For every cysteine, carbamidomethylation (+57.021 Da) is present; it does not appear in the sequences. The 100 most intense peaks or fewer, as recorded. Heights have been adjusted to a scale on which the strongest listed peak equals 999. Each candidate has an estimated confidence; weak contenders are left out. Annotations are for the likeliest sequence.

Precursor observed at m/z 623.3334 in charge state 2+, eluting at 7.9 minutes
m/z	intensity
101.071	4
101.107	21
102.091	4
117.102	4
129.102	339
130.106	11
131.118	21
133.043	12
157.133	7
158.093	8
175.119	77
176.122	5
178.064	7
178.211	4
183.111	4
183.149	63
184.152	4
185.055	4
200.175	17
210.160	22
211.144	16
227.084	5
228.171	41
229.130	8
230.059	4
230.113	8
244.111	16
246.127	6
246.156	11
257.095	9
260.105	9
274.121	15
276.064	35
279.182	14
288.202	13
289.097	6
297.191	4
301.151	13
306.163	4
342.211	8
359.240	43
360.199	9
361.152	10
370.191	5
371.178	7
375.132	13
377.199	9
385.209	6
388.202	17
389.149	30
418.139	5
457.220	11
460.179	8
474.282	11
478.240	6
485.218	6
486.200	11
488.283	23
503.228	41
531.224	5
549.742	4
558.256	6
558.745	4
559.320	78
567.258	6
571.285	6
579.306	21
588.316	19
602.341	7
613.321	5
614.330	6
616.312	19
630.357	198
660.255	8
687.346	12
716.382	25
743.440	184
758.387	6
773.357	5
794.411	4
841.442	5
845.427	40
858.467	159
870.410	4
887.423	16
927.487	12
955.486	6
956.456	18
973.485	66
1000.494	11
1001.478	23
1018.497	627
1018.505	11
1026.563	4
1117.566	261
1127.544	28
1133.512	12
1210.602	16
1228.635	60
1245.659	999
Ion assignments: 175.12 y1 +R, 246.16 y2 +A, 359.24 y3 +L, 488.28 y4 +E, 559.32 y5 +A, 630.36 y6 +A, 743.44 y7 +I, 858.47 y8 +D, 1018.50 y9 +C, 1117.57 y10 +V, 228.17 b2 +KV, 388.20 b3 +C, 503.23 b4 +D, 616.31 b5 +I, 687.35 b6 +A, 758.39 b7 +A, 887.42 b8 +E, 158.09 y1-NH3, 229.13 y2-NH3, 342.21 y3-NH3, 841.44 y8-NH3, 1001.48 y9-NH3, 210.16 b2-H2O, 211.14 b2-NH3, 370.19 b3-H2O, 371.18 b3-NH3, 485.22 b4-H2O, 486.20 b4-NH3, 870.41 b8-NH3, 101.11 a1, 200.18 a2, 588.32 a5, 614.33 precursor-H2O(2+), 1245.66 precursor, 260.11 int(VC), 276.06 int(CD), 375.13 int(VCD), 385.21 int(IAAE), 389.15 int(CDI), 133.04 imm. C(cam), 176.12 y1 iso1
Call: KVCDIAAELAR (99%)
Elemental formula: C52H92N16O17S
Theoretical neutral mass: 1244.6547 Da
Mass error: -2.0 ppm
Intensity explained: 75%
Cleavages seen: 10 of 10
Residues whose order the peaks leave open: none

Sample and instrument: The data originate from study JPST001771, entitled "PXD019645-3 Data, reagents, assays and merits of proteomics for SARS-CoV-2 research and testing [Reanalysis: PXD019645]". Peptides were generated by digestion with trypsin. Which instrument? Orbitrap Fusion Lumos.